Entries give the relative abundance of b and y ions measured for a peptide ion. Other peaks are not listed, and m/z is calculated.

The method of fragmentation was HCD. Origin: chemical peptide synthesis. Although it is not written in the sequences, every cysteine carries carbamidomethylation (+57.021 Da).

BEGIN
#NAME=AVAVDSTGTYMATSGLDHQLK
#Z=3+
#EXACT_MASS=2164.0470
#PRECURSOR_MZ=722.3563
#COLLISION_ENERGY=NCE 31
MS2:
147.113   116 <y1>
171.113   1000 <b2>
242.150   711 <b3>
260.197   56 <y2>
341.218   29 <b4>
388.255   25 <y3>
405.727   15 <y7(2+)>
499.767   14 <y9(2+)>
525.314   171 <y4>
535.285   28 <y10(2+)>
543.277   13 <b6>
600.806   29 <y11(2+)>
640.341   91 <y5>
644.325   4 <b7>
682.337   95 <y12(2+)>
732.861   10 <y13(2+)>
753.425   26 <y6>
761.372   50 <y14(2+)>
802.394   5 <b9>
810.447   163 <y7>
811.896   11 <y15(2+)>
855.412   69 <y16(2+)>
889.407   7 <b18(2+)>
897.479   177 <y8>
912.925   67 <y17(2+)>
953.436   61 <b19(2+)>
962.459   62 <y18(2+)>
997.978   79 <y19(2+)>
998.527   261 <y9>
1047.512   5 <y20(2+)>
1069.564   301 <y10>
1200.604   193 <y11>
1268.583   34 <b13>
1363.667   65 <y12>
1464.715   44 <y13>
1521.737   59 <y14>
1622.784   21 <y15>
1709.816   8 <y16>
END

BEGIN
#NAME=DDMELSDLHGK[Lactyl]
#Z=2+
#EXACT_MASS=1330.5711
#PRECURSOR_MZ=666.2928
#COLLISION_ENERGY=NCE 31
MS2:
110.071   1000 <imm H>
219.134   101 <y1>
231.061   365 <b2>
276.155   173 <y2>
362.102   139 <b3>
413.214   441 <y3>
491.144   110 <b4>
526.298   234 <y4>
604.228   18 <b5>
641.325   156 <y5>
728.357   417 <y6>
841.441   522 <y7>
970.484   226 <y8>
1101.525   42 <y9>
END

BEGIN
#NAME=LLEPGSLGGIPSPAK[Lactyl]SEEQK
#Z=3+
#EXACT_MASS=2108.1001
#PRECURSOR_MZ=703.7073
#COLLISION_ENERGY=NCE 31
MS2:
147.113   410 <y1>
227.175   485 <b2>
275.171   177 <y2>
356.218   88 <b3>
404.214   30 <y3>
410.706   31 <y6(2+)>
494.751   1000 <y8(2+)>
510.292   14 <b5>
538.267   146 <y9(2+)>
586.793   562 <y10(2+)>
597.324   101 <b6>
620.289   476 <y5>
643.335   23 <y11(2+)>
710.408   94 <b7>
824.451   317 <b9>
828.926   13 <y16(2+)>
853.454   27 <b17(2+)>
877.452   28 <y17(2+)>
891.442   813 <y7>
937.535   254 <b10>
988.495   867 <y8>
1034.588   15 <b11>
1075.527   59 <y9>
1172.579   574 <y10>
1342.685   26 <y12>
1399.706   10 <y13>
END